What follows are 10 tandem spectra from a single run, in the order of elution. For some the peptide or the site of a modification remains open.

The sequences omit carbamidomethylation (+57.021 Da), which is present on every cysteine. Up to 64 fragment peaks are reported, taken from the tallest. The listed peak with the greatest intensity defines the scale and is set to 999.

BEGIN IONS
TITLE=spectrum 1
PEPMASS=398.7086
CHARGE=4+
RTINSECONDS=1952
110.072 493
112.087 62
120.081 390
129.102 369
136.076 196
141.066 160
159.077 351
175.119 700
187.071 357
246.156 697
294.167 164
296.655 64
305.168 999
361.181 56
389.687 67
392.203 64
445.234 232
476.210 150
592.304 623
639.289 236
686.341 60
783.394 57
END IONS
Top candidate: RHHYSKPPLDDAR
Chance of being right: 99%
Monoisotopic mass: 1590.8015 Da | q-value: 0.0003
Labelled peaks: Imm-H at 110.072, Imm-R-NH3 at 112.087, Imm-Y at 136.076, internal DA-CO at 159.077, y1 at 175.119, internal DA at 187.071, y2 at 246.156, b2 at 294.167, y3 at 361.181, y7++ at 392.203, y4 at 476.210, y6 at 686.341, y7 at 783.394

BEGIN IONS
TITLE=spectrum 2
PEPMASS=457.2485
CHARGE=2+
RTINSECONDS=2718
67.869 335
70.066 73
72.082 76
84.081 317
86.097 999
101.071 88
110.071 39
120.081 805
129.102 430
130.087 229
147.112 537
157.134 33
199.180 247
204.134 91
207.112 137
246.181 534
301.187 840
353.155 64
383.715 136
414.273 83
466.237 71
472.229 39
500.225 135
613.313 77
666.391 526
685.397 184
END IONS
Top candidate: FSQHIPGK
Chance of being right: 99%
Monoisotopic mass: 912.4818 Da | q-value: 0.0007
Labelled peaks: Imm-P at 70.066, Imm-K-NH3 at 84.081, Imm-L/I at 86.097, Imm-Q at 101.071, Imm-H at 110.071, Imm-F at 120.081, y1-H2O at 129.102, y1-NH3 at 130.087, y1 at 147.112, y2 at 204.134, a2 at 207.112, y3 at 301.187, internal SQH at 353.155, y7++ at 383.715, y4 at 414.273, internal SQHI at 466.237, a4 at 472.229, b4 at 500.225, b5 at 613.313

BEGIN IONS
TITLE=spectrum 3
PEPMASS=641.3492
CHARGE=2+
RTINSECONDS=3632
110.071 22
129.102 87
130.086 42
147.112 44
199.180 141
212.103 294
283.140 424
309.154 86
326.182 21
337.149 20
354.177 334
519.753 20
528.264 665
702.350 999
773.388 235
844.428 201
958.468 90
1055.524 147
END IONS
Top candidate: LLPNAAPSNTQR
Chance of being right: 90%
Monoisotopic mass: 1280.6837 Da | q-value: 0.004
Labelled peaks: a2 at 199.180, internal PN at 212.103, internal PNA at 283.140, internal PNAA at 354.177, y10-NH3++ at 519.753, y10++ at 528.264, y6 at 702.350, y7 at 773.388, y8 at 844.428, y9 at 958.468, y10 at 1055.524

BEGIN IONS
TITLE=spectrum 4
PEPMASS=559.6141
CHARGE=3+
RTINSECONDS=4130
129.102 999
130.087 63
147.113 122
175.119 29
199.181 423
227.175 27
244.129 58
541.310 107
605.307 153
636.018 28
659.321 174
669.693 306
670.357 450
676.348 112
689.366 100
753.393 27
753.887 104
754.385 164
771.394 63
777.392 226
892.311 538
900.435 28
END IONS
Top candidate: ARLEAETETACQAVK
Chance of being right: 99%
Monoisotopic mass: 1675.8199 Da | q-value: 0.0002
Labelled peaks: y1-H2O at 129.102, y1-NH3 at 130.087, y1 at 147.113, b5 at 541.310, y5 at 605.307, y6-NH3 at 659.321, b6 at 670.357, y6 at 676.348, b7-H2O at 753.393, b7-NH3 at 754.385, b7 at 771.394, y7 at 777.392, b8 at 900.435

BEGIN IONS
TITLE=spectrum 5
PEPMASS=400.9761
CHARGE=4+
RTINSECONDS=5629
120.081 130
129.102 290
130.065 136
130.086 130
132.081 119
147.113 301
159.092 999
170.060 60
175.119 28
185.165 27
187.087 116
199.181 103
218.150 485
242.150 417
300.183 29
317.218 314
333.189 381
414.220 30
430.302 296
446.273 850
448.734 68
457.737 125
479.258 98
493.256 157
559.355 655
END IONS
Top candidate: KLRDEAGGSAWLVAK
Chance of being right: 99%
Monoisotopic mass: 1599.8733 Da | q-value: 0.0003
Labelled peaks: y1-H2O at 129.102, y1-NH3 at 130.086, y1 at 147.113, Imm-W at 159.092, y2 at 218.150, y5-NH3++ at 300.183, y3 at 317.218, b8++ at 414.220, y4 at 430.302, b9-H2O++ at 448.734, b9++ at 457.737, b10++ at 493.256

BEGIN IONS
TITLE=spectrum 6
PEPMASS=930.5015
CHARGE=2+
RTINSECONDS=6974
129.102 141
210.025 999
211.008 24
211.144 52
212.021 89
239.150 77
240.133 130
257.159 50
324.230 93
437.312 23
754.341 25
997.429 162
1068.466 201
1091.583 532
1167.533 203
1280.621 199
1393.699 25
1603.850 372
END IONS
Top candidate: KQPLIIVAGADYGQGSSR
Chance of being right: 90%
Monoisotopic mass: 1858.9901 Da | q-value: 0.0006
Labelled peaks: internal PL at 211.144, b2-H2O at 239.150, b2-NH3 at 240.133, b2 at 257.159, internal PLII at 437.312, y7 at 754.341, y10 at 997.429, y11 at 1068.466, y12 at 1167.533, y13 at 1280.621, y14 at 1393.699, y16 at 1603.850

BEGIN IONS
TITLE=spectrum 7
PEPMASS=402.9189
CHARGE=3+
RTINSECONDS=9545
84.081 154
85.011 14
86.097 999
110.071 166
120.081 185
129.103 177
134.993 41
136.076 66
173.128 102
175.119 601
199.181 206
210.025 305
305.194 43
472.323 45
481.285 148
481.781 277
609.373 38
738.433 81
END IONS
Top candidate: LLQIEHLLAR picked at isotope +1
Chance of being right: 65%
Lower-ranked matches: IEARKHLLAR 5%
More than one peptide fits the precursor and some of the fragments.
Labelled peaks for the leading candidate: Imm-L/I at 86.097, Imm-H at 110.071, y1 at 175.119, a2 at 199.181, y5++ at 305.194, y4 at 472.323, y8-H2O++ at 481.285, y8-NH3++ at 481.781, y5 at 609.373, y6 at 738.433

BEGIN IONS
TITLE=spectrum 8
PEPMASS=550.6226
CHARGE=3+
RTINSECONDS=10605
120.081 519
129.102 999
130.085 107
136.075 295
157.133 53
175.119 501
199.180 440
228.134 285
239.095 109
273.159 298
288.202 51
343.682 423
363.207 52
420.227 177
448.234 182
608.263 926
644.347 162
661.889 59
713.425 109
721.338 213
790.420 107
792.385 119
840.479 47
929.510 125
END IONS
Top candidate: KLGVMDLTAICLCR
Chance of being right: 90%
Monoisotopic mass: 1648.8463 Da | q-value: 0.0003
Labelled peaks: y1 at 175.119, y3 at 448.234, y4 at 608.263, b6 at 644.347, y6 at 792.385, b9 at 929.510

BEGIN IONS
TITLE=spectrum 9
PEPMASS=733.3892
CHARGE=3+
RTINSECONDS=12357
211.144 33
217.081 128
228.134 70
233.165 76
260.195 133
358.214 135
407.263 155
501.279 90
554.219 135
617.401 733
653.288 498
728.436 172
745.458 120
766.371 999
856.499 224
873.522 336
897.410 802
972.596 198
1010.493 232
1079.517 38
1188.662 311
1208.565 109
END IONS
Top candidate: DAHTEVLMISEVQQPLFIK
Chance of being right: 99%
Monoisotopic mass: 2197.1453 Da | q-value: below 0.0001
Labelled peaks: internal PL at 211.144, internal SE at 217.081, internal VQ at 228.134, y2 at 260.195, internal LMI at 358.214, y3 at 407.263, b5 at 554.219, y5 at 617.401, b6 at 653.288, y6-NH3 at 728.436, y6 at 745.458, b7 at 766.371, y7-NH3 at 856.499, y7 at 873.522, b8 at 897.410, y8 at 972.596, b9 at 1010.493, b10-H2O at 1079.517, y10 at 1188.662, b11-H2O at 1208.565

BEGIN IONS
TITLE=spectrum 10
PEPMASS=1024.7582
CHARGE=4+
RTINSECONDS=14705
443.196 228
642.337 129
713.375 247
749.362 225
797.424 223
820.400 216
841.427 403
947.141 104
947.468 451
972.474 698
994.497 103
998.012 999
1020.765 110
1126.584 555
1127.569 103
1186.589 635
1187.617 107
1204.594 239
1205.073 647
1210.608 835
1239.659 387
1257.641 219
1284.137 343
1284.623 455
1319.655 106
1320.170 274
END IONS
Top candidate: RGNDGALILTDLPFMAHATPEQAFANSATLMQAGAHMVK
Chance of being right: 90%
Monoisotopic mass: 4095.0129 Da | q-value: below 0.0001
Labelled peaks: b4 at 443.196, y6 at 642.337, y7 at 713.375, b8 at 797.424, y8 at 841.427, b27+++ at 947.141, b18++ at 947.468, y9 at 972.474, b19++ at 998.012, b11 at 1126.584, y11 at 1186.589, b23++ at 1210.608, b12 at 1239.659, y12 at 1257.641, b24++ at 1284.137, b25++ at 1319.655

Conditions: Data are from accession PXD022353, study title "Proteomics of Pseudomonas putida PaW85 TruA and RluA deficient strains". The sample derives from Pseudomonas putida KT2440. Digestion protease: trypsin. These spectra were measured on LTQ Orbitrap XL.